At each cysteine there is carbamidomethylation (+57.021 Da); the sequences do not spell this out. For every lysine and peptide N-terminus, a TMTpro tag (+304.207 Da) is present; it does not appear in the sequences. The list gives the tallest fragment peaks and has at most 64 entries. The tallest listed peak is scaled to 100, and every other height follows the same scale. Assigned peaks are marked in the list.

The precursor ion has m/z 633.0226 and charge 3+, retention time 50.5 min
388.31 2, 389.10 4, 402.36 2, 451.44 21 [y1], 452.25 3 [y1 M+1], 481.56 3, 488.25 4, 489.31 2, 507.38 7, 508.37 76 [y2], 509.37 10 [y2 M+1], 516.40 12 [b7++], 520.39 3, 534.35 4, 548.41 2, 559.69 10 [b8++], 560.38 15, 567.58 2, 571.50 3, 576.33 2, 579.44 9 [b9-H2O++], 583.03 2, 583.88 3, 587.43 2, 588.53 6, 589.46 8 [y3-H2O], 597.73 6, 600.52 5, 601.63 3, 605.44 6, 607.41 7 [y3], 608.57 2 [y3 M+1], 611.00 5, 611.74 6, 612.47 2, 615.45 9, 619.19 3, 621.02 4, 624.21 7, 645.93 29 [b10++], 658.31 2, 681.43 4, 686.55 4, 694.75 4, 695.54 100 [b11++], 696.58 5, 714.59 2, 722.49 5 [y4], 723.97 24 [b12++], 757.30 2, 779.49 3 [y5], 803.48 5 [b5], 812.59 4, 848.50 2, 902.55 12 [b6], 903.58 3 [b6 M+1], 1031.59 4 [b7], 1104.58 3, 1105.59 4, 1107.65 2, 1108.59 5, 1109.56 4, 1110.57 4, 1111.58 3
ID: AINEAVESGDVGK
Confidence: confident
Lower-ranked matches: none found
Mods: only the fixed ones
Chemical formula: C69[13C]14H139N17[15N]4O28
Calculated mass: 1896.0450 Da
Precursor error: +0.5 ppm
Share of listed intensity explained: 65%
Bonds covered: 8 of 12
Source protein: Ras GTPase-activating-like protein IQGAP1 (IQGAP1, P46940)
Position in protein: 629-641
Taxon: Homo sapiens
Order not shown by the fragments: A1-A5

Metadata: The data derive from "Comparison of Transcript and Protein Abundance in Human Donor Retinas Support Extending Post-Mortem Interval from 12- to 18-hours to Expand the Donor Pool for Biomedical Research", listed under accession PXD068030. Source species: Homo sapiens. Experimental condition: material: retina (macular punch inferior to fovea); mixed in multiplex: post-mortem interval 12 h and 18 h, 7 donors; fraction: high pH fraction 21% acetonitrile. Peptides were produced with trypsin as the protease. Spectra were recorded on Orbitrap Eclipse using CID fragmentation. The fragment scans are low resolution (about ±0.5 m/z).